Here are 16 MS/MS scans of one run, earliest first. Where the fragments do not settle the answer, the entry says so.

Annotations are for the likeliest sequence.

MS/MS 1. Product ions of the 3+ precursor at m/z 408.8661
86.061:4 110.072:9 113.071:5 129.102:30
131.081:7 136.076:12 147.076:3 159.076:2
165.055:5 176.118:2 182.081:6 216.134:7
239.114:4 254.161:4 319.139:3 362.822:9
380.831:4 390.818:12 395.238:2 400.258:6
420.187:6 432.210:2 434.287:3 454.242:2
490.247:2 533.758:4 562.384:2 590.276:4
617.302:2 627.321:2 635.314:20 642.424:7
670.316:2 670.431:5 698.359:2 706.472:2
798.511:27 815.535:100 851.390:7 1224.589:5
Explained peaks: y(1) (182.081); y(2) (319.139); y(3) (420.187); y(5) (635.314); y(7) (851.390); y(8)^2 (490.247); y(9)^2 (533.758); b(2) (159.076); b(6) (590.276); y(5)-18 (617.302); a(2) (131.081); precursor (1224.589); SKTD internal (432.210); SKTH internal (454.242); H immonium (110.072); Y immonium (136.076)
Call: GTSKTDSKTHY
Confidence: 0.99
Calculated mass: 1223.5782 Da
Precursor error: -1.4 ppm
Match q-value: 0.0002
Species: Homo sapiens
Measured neutral mass: 1223.576 Da
Order not fixed by the main ion series: G1-T2, T5-D6, S7-K8

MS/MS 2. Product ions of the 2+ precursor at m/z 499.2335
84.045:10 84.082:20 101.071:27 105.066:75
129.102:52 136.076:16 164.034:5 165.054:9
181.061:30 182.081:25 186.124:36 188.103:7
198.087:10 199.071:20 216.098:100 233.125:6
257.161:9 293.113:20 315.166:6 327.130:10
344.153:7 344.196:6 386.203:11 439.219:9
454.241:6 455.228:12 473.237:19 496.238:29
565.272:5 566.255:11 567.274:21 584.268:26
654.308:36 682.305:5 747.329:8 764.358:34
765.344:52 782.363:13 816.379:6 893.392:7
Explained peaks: y(1) (182.081); y(3) (439.219); y(4) (496.238); y(5) (567.274); y(6) (654.308); y(7) (782.363); b(2) (216.098); b(3) (344.153); b(8) (816.379); y(2)-18 (293.113); y(7)-18 (764.358); y(7)-17 (765.344); y(8)-17 (893.392); b(2)-18 (198.087); b(2)-17 (199.071); b(3)-17 (327.130); a(2) (188.103); GK internal (186.124); AGK internal (257.161); GKE internal (315.166); AGKE internal (386.203); E-18 immonium (84.045); K-17 immonium (84.082); Q immonium (101.071); Y immonium (136.076)
Call: SQQSAGKEY
Confidence: 0.99
Calculated mass: 996.4512 Da
Precursor error: +1.2 ppm
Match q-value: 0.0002
Species: Homo sapiens
Measured neutral mass: 996.452 Da
Order not fixed by the main ion series: S1-Q2, K7-E8

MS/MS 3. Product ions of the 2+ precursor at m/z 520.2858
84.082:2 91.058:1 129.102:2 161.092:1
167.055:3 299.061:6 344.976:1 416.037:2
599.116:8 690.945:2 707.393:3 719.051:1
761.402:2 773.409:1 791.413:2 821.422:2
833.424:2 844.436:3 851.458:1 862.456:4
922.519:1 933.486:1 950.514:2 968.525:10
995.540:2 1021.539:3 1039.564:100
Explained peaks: y(2) (161.092); y(9) (968.525); b(6) (707.393); b(9) (950.514); b(7)-17 (761.402); b(8)-17 (862.456); b(9)-17 (933.486); a(9) (922.519); precursor (1039.564)
Call: APRRPEATAA
Confidence: 0.90
Calculated mass: 1038.5570 Da
Precursor error: +0.0 ppm
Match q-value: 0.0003
Species: Homo sapiens
Measured neutral mass: 1038.557 Da
Order not fixed by the main ion series: P2-E6, A7-T8

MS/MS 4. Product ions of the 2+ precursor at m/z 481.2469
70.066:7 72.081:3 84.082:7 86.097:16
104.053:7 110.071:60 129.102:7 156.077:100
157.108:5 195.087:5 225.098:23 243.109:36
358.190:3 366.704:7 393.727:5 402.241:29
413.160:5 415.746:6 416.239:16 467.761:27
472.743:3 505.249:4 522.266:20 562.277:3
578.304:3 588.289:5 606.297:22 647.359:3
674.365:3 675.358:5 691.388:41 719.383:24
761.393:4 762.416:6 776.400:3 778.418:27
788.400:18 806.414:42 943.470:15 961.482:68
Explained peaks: y(1) (156.077); y(2) (243.109); b(4) (505.249); b(5) (606.297); b(6) (719.383); b(7) (806.414); y(2)-18 (225.098); b(5)-18 (588.289); b(7)-18 (788.400); a(5) (578.304); a(6) (691.388); a(7) (778.418); precursor (961.482); L/I immonium (86.097); H immonium (110.071)
Call: RQYGTISH
Confidence: 0.99
Calculated mass: 960.4777 Da
Precursor error: +1.6 ppm
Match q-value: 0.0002
Species: Homo sapiens
Measured neutral mass: 960.479 Da
Order not fixed by the main ion series: R1-G4

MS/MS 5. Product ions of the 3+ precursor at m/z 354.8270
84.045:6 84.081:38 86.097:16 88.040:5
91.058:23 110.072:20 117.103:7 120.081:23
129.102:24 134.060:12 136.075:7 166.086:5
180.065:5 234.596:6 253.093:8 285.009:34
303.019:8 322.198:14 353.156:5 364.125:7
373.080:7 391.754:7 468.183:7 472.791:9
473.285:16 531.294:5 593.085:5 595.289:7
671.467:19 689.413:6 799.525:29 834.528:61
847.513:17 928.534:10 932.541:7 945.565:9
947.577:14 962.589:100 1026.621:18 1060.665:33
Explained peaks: y(1) (166.086); y(5) (595.289); b(3) (353.156); b(4) (468.183); b(4)^2 (234.596); y(5)-64 (531.294); Q-17 immonium (84.045); K-17 immonium (84.081); D immonium (88.040); H immonium (110.072); F immonium (120.081)
Call: SQHDPGKM(+15.99)F
Confidence: 0.90
Calculated mass: 1061.4600 Da
Precursor error: -0.8 ppm
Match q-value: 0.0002
Species: Homo sapiens
Measured neutral mass: 1061.459 Da
Order not fixed by the main ion series: S1-H3, P5-M8

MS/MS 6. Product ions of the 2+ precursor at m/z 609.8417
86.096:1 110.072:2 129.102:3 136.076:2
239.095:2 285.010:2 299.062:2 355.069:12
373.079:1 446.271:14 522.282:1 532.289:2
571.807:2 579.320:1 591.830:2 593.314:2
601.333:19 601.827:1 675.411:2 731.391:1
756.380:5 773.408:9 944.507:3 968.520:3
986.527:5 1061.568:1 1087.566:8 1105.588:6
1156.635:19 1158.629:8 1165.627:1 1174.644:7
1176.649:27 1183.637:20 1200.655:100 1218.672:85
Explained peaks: y(4) (446.271); b(6) (773.408); b(8) (986.527); b(9) (1087.566); b(6)-17 (756.380); b(8)-18 (968.520); precursor-17^2 (601.333); precursor (1218.672); L/I immonium (86.096)
Call: RIRMTDGRTL
Confidence: 0.90
Calculated mass: 1217.6663 Da
Precursor error: +2.1 ppm
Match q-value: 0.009
Species: Homo sapiens
Measured neutral mass: 1217.669 Da
Order not fixed by the main ion series: R1-D6, G7-R8

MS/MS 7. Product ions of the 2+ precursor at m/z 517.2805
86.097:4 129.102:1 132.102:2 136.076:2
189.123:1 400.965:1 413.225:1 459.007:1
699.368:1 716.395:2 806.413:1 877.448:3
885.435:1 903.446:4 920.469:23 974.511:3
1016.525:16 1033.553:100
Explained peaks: y(1) (132.102); y(2) (189.123); y(7) (806.413); y(8) (877.448); b(4) (413.225); b(6) (716.395); b(6)-17 (699.368); b(8)-17 (885.435); precursor (1033.553); L/I immonium (86.097)
Call: RAANFREGL
Confidence: 0.90
Calculated mass: 1032.5465 Da
Precursor error: -0.0 ppm
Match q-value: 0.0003
Species: Homo sapiens
Measured neutral mass: 1032.546 Da
Order not fixed by the main ion series: A3-N4, F5-R6

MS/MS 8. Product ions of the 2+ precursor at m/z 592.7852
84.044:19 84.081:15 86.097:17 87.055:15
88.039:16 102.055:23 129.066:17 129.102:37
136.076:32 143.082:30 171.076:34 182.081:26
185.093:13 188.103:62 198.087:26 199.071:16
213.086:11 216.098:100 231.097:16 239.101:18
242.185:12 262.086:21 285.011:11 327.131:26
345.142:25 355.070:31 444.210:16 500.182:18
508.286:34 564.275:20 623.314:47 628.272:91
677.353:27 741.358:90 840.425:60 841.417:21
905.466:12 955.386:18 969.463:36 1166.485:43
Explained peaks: y(1) (182.081); y(2) (239.101); y(4) (500.182); y(5) (628.272); y(6) (741.358); y(7) (840.425); y(8) (969.463); b(2) (216.098); b(3) (345.142); b(4) (444.210); y(5)-64 (564.275); y(8)-64 (905.466); b(2)-18 (198.087); b(2)-17 (199.071); b(3)-18 (327.131); a(1) (87.055); a(2) (188.103); TE-18 internal (213.086); TE internal (231.097); LK internal (242.185); NM(+15.99) internal (262.086); E-18 immonium (84.044); K-17 immonium (84.081); L/I immonium (86.097); E immonium (102.055); Y immonium (136.076)
Call: NTEVLKNM(+15.99)GY
Confidence: 0.99
Calculated mass: 1183.5543 Da
Precursor error: +1.3 ppm
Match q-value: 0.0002
Species: Homo sapiens
Measured neutral mass: 1183.556 Da
Order not fixed by the main ion series: N1-T2, N7-M8

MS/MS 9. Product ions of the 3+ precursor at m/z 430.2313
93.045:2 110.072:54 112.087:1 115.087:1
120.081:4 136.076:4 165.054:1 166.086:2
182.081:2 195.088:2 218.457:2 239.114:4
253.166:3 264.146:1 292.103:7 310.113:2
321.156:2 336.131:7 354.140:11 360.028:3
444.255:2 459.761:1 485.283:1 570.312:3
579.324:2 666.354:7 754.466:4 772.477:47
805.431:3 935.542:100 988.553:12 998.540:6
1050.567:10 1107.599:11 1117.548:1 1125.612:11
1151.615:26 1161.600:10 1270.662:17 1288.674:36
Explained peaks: y(1) (182.081); y(4) (579.324); y(5) (666.354); y(7) (935.542); y(8) (1050.567); y(9) (1151.615); b(2) (239.114); b(3) (354.140); b(9) (1107.599); y(2)-17 (321.156); y(6)-17 (805.431); y(7)-17^2 (459.761); b(3)-18 (336.131); precursor (1288.674); IRSQ internal (485.283); H immonium (110.072); R-17 immonium (112.087); Y immonium (136.076)
Call: HTDIRSQLRY
Confidence: 0.99
Calculated mass: 1287.6684 Da
Precursor error: +2.9 ppm
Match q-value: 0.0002
Species: Homo sapiens
Measured neutral mass: 1287.672 Da
Order not fixed by the main ion series: I4-R5, Q7-R9

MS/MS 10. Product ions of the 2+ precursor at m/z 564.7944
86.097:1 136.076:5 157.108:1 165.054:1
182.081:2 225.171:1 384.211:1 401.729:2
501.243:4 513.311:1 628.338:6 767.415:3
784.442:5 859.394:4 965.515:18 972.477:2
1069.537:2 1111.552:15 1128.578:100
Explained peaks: y(1) (182.081); y(3) (501.243); y(7) (859.394); y(8) (972.477); b(5) (513.311); b(6) (628.338); b(7) (784.442); b(7)-17 (767.415); b(7)-17^2 (384.211); precursor (1128.578); L/I immonium (86.097); Y immonium (136.076)
Call: RISGVDRYY
Confidence: 0.99
Calculated mass: 1127.5724 Da
Precursor error: +1.7 ppm
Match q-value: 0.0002
Species: Homo sapiens
Measured neutral mass: 1127.574 Da
Order not fixed by the main ion series: S3-V5

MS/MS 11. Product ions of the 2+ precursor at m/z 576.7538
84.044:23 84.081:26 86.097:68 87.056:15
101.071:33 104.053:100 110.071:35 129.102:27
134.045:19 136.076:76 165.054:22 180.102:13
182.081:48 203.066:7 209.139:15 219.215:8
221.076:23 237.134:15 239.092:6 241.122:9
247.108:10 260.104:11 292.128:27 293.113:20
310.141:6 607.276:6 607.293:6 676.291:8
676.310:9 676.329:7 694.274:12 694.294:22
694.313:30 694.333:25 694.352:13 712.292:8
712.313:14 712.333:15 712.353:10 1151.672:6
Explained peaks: y(1) (182.081); y(2) (310.141); b(2) (237.134); b(7) (712.333); y(2)-18 (292.128); y(2)-17 (293.113); y(6)-18 (712.292); b(6)-18 (607.276); b(7)-18 (694.313); a(2) (209.139); MQ internal (260.104); Q-17 immonium (84.044); Q immonium (101.071); M immonium (104.053); H immonium (110.071); Y immonium (136.076)
Call: HVDATTSMQY
Confidence: 0.90
Calculated mass: 1151.4917 Da
Precursor error: +1.1 ppm
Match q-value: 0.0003
Species: Homo sapiens
Measured neutral mass: 1151.493 Da
Order not fixed by the main ion series: H1-V2, D3-S7

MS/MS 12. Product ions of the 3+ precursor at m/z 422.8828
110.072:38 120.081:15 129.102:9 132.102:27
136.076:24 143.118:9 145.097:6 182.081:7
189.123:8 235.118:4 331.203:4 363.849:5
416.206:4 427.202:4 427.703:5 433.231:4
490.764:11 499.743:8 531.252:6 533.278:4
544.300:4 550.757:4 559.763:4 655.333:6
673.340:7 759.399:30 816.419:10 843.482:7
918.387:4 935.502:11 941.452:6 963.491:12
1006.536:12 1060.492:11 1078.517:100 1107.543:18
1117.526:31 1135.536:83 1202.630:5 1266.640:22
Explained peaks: y(1) (132.102); y(2) (189.123); b(2) (235.118); b(6) (759.399); b(7) (816.419); b(8) (963.491); b(9) (1078.517); b(10) (1135.536); b(9)-17^2 (531.252); b(10)-18 (1117.526); b(10)-17^2 (559.763); a(10) (1107.543); H immonium (110.072); F immonium (120.081)
Call: HPRRPDGFDGL
Confidence: 0.99
Calculated mass: 1265.6265 Da
Precursor error: +0.0 ppm
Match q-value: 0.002
Species: Homo sapiens
Measured neutral mass: 1265.627 Da
Order not fixed by the main ion series: H1-P2, R3-D6

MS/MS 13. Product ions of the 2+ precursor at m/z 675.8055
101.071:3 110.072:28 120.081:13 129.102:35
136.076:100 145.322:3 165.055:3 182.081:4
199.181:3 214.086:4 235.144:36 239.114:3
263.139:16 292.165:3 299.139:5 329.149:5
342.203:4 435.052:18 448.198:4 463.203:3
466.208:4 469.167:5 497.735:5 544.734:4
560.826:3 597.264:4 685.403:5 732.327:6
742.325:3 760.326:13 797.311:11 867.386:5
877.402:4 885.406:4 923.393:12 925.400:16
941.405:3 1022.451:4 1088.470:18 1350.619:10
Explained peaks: y(2) (329.149); y(3) (466.208); y(6) (797.311); y(7) (925.400); y(7)^2 (463.203); y(8) (1088.470); y(8)^2 (544.734); b(2) (263.139); b(7) (885.406); b(8) (1022.451); y(3)-18 (448.198); b(7)-18 (867.386); a(2) (235.144); TH internal (239.114); YK internal (292.165); DDTH internal (469.167); H immonium (110.072); F immonium (120.081); Y immonium (136.076)
Call: VYYKDDTHYF
Confidence: 0.99
Calculated mass: 1349.5928 Da
Precursor error: +2.7 ppm
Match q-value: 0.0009
Measured neutral mass: 1349.596 Da
Order not fixed by the main ion series: V1-Y2, D5-T7, Y9-F10

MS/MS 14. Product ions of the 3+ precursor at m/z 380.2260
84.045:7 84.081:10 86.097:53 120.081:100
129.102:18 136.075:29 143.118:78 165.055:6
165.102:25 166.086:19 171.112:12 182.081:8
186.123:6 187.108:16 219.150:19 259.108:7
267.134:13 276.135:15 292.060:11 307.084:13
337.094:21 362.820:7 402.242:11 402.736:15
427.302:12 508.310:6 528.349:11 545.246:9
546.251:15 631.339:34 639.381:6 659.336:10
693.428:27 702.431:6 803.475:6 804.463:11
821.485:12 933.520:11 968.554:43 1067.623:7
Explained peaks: y(1) (166.086); y(2) (267.134); y(4) (508.310); y(6) (693.428); y(7) (821.485); y(8) (968.554); y(9) (1067.623); b(2) (171.112); y(7)-18 (803.475); y(7)-17 (804.463); y(7)-18^2 (402.242); y(7)-17^2 (402.736); a(2) (143.118); GK internal (186.123); FQ internal (276.135); GKKI internal (427.302); Q-17 immonium (84.045); K-17 immonium (84.081); L/I immonium (86.097); F immonium (120.081)
Call: AVFQGKKITF
Confidence: 0.99
Calculated mass: 1137.6546 Da
Precursor error: +1.4 ppm
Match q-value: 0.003
Species: Homo sapiens
Measured neutral mass: 1137.656 Da
Order not fixed by the main ion series: G5-K6, K7-I8

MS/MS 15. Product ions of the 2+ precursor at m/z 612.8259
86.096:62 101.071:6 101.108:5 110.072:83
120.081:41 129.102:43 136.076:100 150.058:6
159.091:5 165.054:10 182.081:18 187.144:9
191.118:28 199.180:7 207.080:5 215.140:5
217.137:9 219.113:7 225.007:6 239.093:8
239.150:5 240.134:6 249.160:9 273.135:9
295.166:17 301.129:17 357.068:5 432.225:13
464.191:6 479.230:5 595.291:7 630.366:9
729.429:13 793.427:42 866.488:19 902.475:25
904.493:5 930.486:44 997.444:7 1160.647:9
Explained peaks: y(1) (182.081); y(3) (432.225); y(4) (595.291); b(5) (630.366); b(6) (793.427); y(2)-18 (301.129); a(1) (101.108); L/I immonium (86.096); H immonium (110.072); Y immonium (136.076)
Call: KMEKLYLHY
Confidence: 0.60
Competing matches: KMEKLYHLY (0.30)
The peaks leave doubt about the order of one residue pair.
Measured neutral mass: 1223.637 Da

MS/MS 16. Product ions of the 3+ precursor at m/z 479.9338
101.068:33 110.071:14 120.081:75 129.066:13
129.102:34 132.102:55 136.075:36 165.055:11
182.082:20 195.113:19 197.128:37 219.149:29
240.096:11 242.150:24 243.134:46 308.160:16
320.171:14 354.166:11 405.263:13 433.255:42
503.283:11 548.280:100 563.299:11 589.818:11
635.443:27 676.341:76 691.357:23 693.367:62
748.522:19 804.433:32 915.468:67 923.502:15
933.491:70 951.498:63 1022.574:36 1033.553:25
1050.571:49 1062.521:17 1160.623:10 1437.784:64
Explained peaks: y(1) (132.102); b(2) (320.171); b(3) (433.255); b(4) (548.280); b(5) (676.341); b(6) (804.433); b(7) (951.498); b(8) (1050.571); b(9)^2 (589.818); y(2)-18 (242.150); y(2)-17 (243.134); b(7)-18 (933.491); b(8)-17 (1033.553); b(9)-18 (1160.623); a(3) (405.263); a(7) (923.502); a(8) (1022.574); precursor (1437.784); F immonium (120.081); Y immonium (136.075)
Call: RYIDQKFVQQL
Confidence: 0.99
Calculated mass: 1436.7776 Da
Precursor error: +1.4 ppm
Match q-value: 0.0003
Species: Homo sapiens
Measured neutral mass: 1436.780 Da
Order not fixed by the main ion series: R1-Y2

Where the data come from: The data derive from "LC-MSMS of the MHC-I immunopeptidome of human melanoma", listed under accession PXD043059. The sample was sourced from Homo sapiens. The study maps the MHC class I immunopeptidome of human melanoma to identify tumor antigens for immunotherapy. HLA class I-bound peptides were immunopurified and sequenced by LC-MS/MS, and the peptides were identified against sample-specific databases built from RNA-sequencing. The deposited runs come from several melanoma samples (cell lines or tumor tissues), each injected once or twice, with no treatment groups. Sample details: extract: MHC class I immunoprecipitated peptides. Prep note: protease digestion skipped. Which instrument? orbitrap.